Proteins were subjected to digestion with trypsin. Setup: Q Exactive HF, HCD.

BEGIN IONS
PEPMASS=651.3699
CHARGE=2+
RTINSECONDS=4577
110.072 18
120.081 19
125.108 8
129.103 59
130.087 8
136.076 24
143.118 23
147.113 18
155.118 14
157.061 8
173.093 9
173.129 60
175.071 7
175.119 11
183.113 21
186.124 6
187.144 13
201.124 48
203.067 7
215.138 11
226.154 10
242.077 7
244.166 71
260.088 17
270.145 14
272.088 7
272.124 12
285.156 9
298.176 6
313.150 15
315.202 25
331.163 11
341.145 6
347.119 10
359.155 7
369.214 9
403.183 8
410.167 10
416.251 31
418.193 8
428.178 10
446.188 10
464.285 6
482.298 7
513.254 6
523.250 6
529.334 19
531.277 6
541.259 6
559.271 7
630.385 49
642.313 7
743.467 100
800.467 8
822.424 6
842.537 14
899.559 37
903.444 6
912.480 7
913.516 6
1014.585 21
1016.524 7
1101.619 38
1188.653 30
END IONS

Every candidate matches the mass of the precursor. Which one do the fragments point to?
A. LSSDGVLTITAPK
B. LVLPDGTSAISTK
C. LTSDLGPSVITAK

A fits best.

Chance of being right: 99%
Ion assignments: y7 (743.47), y2 (244.17), a2 (173.13), y1-H2O (129.10), y6 (630.39), b2 (201.12), y11 (1101.62), y9 (899.56), y4 (416.25), y12 (1188.65), y3 (315.20), y10 (1014.59), b2-H2O (183.11), y5 (529.33), y1 (147.11), SDG internal (260.09), y8 (842.54), b3-H2O (270.15), LT-CO internal (187.14), DGV internal (272.12), LT internal (215.14), y2-H2O (226.15), SSDG internal (347.12), TA internal (173.09), y1-NH3 (130.09), b4 (403.18), SS-H2O internal (157.06), b6 (559.27), SDG-H2O internal (242.08), SS internal (175.07), SD internal (203.07), SDGV internal (359.16), a6 (531.28), b6-H2O (541.26), y3-NH3 (298.18)